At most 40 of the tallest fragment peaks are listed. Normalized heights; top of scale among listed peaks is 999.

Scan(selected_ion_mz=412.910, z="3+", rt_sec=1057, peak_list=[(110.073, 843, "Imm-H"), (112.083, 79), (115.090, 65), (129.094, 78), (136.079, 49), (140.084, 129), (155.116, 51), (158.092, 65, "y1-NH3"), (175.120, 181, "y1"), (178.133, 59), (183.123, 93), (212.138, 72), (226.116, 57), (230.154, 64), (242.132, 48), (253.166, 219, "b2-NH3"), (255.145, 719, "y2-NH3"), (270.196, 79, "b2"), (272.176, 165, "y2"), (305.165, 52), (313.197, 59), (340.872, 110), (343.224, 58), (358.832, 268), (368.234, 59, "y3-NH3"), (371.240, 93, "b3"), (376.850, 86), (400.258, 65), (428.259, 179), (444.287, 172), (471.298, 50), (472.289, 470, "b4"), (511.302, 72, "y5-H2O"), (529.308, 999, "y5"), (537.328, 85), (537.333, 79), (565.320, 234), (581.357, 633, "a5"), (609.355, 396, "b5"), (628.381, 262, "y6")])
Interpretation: IRTTHVGSLPR (very strong, 99%)
PTMs: none
Molecular formula: C53H93N19O15
Calculated monoisotopic mass: 1235.7099 Da
Matched intensity: 69%
Bonds covered: 7 of 10
Species: Corynebacterium glutamicum
Residues the ladder does not order: I1-R2, G7-L9

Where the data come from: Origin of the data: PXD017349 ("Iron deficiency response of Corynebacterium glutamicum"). Sample from Corynebacterium glutamicum ATCC 13032. Experimental condition: strain: ATCC 13032; genotype: wild type; material: cells; medium: glucose minimal medium; time: late exponential phase; treatment: regular iron; dose: 36 µM iron. The peptides come from proteins digested with trypsin. Acquisition was done on TripleTOF 6600.